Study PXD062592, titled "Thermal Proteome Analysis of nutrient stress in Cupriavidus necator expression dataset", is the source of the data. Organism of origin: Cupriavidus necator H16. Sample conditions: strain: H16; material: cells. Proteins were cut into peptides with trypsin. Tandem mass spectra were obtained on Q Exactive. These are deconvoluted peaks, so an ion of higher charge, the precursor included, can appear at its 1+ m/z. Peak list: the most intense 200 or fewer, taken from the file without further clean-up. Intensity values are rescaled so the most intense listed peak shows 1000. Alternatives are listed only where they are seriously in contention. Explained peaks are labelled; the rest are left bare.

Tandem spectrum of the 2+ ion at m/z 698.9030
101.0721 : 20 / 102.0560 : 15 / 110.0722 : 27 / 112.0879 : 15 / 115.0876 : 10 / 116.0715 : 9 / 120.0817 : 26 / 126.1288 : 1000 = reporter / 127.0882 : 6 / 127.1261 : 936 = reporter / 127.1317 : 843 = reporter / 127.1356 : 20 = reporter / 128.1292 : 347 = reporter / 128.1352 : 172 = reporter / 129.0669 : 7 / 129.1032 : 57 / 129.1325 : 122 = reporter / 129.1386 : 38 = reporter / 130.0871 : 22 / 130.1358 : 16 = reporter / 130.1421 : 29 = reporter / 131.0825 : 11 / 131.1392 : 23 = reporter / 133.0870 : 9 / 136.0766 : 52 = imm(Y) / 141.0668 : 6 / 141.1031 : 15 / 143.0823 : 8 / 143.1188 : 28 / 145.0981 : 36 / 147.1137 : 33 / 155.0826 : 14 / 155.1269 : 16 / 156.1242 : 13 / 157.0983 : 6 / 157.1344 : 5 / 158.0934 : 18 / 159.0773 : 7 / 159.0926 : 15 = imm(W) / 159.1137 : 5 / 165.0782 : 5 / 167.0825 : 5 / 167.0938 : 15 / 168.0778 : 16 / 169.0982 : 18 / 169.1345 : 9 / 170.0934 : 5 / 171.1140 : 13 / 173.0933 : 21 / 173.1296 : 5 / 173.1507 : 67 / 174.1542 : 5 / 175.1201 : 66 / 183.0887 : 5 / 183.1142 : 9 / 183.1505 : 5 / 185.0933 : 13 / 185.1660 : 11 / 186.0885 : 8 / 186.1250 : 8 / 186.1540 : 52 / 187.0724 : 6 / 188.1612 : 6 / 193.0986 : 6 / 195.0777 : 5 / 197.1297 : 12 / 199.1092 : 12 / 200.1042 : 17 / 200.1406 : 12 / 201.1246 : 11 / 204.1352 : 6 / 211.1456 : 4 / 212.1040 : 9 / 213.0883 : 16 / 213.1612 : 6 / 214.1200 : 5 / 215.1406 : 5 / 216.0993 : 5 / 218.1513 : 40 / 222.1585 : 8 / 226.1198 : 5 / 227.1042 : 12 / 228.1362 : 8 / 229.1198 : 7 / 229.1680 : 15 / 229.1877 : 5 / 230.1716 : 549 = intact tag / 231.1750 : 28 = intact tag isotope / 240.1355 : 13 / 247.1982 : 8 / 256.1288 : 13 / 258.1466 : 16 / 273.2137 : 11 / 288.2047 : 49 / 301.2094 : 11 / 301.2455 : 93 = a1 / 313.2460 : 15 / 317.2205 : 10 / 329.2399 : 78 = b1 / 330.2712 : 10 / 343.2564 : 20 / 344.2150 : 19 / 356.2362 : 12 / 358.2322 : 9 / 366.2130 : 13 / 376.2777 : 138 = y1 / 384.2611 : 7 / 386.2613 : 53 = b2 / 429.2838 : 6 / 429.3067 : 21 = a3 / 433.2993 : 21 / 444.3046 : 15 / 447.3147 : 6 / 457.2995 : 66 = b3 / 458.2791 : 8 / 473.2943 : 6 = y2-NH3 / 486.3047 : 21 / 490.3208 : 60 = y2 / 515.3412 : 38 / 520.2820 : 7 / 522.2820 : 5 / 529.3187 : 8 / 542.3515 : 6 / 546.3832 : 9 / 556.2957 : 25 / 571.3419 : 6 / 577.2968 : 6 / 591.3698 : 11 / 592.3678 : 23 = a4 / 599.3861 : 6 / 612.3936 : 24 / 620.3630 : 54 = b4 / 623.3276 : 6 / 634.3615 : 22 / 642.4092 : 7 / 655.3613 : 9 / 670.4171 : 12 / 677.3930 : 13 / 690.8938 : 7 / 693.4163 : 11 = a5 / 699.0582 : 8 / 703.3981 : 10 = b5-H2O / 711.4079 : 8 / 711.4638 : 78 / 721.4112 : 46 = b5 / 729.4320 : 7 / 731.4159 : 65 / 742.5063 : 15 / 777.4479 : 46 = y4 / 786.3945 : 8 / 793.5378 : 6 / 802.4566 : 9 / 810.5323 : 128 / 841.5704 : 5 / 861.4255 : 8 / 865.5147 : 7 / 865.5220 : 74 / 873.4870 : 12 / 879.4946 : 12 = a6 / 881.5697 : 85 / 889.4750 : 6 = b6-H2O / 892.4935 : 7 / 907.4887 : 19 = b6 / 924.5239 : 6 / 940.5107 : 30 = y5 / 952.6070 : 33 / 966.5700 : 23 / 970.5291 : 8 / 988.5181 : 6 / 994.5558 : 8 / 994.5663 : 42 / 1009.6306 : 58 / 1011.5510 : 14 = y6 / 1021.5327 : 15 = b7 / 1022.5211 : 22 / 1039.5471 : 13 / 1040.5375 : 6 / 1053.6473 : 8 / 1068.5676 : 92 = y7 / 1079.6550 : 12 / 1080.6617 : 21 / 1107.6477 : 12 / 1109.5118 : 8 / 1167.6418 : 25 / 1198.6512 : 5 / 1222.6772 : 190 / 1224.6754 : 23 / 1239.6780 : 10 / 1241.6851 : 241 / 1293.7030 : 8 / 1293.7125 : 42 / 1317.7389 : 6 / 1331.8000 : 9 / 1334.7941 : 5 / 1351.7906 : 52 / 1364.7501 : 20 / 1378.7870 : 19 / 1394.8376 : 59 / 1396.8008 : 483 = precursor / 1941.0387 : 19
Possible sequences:
  [+229.1629]-VGAYTWNK[+229.1629], 99%
Precursor mass error: -0.1 ppm
Cleavages seen: 7 of 7
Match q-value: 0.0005
Source protein: HupV protein (hoxC, Q79IP6)
Residues: 317-324
Residues whose order the peaks leave open: none